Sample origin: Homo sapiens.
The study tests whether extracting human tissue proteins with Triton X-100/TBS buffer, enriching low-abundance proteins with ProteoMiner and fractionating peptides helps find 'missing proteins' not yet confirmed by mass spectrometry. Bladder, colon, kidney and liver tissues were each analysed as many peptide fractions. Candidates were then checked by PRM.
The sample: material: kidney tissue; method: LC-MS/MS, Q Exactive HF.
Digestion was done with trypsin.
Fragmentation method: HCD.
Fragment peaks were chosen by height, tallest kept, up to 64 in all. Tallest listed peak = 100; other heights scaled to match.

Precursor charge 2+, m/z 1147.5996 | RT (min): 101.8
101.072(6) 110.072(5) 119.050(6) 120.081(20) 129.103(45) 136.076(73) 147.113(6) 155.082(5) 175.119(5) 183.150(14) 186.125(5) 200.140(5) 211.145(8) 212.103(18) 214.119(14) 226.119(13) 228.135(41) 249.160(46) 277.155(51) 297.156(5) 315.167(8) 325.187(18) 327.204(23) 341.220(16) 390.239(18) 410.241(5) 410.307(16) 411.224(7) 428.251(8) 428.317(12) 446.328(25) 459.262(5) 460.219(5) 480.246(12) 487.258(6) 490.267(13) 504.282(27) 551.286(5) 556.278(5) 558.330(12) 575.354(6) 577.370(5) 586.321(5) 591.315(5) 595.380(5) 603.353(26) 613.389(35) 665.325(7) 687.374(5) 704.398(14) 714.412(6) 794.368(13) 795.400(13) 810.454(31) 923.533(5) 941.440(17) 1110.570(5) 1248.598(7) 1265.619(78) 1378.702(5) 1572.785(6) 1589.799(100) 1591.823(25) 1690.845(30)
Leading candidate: YILNVTPNLPNLFENAGEFK selected as M+1
Estimated probability: 90%
Molecular formula: C107H161N25O31
Calculated mass: 2292.1790 Da
Share of listed intensity explained: 75%
Bond coverage: 13 of 19
Protein match: Dual specificity protein phosphatase 6 (DUSP6, Q16828)
Taxon: Homo sapiens
Precursor neutral mass: 2293.185 Da (M+1 peak)
Stretches of unproven order: Y1-I2, P7-N8, P10-L12, G17-F19
Explained peaks: {"y14": 1589.799, "y11": 1265.619, "imm. Y": 136.076, "b2": 277.155, "a2": 249.160, "y1-H2O": 129.103, "int(LN)": 228.135, "y15": 1690.845, "b4": 504.282, "b5": 603.353, "int(LNV)": 327.204, "imm. F": 120.081, "int(PNL)": 325.187, "int(PN)": 212.103, "b3": 390.239, "y8": 941.440, "int(ILN)": 341.220, "b6": 704.398, "int(NV)": 214.119, "int(LP-CO)": 183.150, "y7": 794.368, "y14^2": 795.400, "y4": 480.246, "int(LNVT)": 428.251, "int(LP)": 211.145, "int(NVT)": 315.167, "y6": 665.325, "y11-NH3": 1248.598, "b4-NH3": 487.258, "y14-NH3": 1572.785, "a5": 575.354, "y1": 147.113, "int(LN-CO)": 200.140, "int(NV-CO)": 186.125, "int(NVT-H2O)": 297.156, "b6-NH3": 687.374, "y12": 1378.702, "b5-NH3": 586.321, "y5": 551.286}